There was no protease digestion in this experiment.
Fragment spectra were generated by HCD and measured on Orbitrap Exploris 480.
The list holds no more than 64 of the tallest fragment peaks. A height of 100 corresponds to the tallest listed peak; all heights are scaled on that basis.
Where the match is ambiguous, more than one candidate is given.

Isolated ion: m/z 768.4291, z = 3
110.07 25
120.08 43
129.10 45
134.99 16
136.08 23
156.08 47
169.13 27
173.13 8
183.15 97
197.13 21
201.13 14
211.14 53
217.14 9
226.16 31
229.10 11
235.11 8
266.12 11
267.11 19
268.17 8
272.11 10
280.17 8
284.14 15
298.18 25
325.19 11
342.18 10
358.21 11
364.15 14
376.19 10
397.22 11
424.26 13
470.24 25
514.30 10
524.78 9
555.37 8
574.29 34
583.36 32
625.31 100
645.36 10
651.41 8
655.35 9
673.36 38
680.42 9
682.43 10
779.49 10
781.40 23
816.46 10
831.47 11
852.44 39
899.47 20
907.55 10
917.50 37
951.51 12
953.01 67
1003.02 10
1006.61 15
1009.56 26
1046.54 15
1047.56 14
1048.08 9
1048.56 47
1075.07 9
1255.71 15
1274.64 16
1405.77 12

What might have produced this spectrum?
PLSFEVPKPLFPVAGVPMIQH
Assignment confidence: confident, 99%

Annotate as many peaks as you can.
156.08  y1+
284.14  y2+
397.22  y3+
625.31  y5+
781.40  y7+
852.44  y8+
951.51  y9+
1048.56  y10+
524.78  y10++
1405.77  y13+
211.14  b2+
298.18  b3+
574.29  b5+
673.36  b6+
1255.71  b11+
266.12  y2-H2O+
267.11  y2-NH3+
280.17  b3-H2O+
655.35  b6-H2O+
831.47  b16-NH3++
183.15  a2+
645.36  a6+
169.13  VP-CO internal
173.13  LS-CO internal
197.13  VP internal
201.13  LS internal
226.16  PK internal
229.10  PM internal
235.11  SF internal
268.17  PVA internal
325.19  PVAG internal
342.18  PMI internal
358.21  PLF internal
364.15  SFE internal
376.19  FEV internal
424.26  PVAGV internal
470.24  PMIQ internal
583.36  PKPLF internal
680.42  PKPLFP internal
110.07  Imm-H
120.08  Imm-F

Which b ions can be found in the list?
b2, b3, b5, b6 and b11.

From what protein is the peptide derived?
Mannose-1-phosphate guanylyltransferase regulatory subunit alpha (GMPPA, Q96IJ6, Homo sapiens), residues 19 to 39.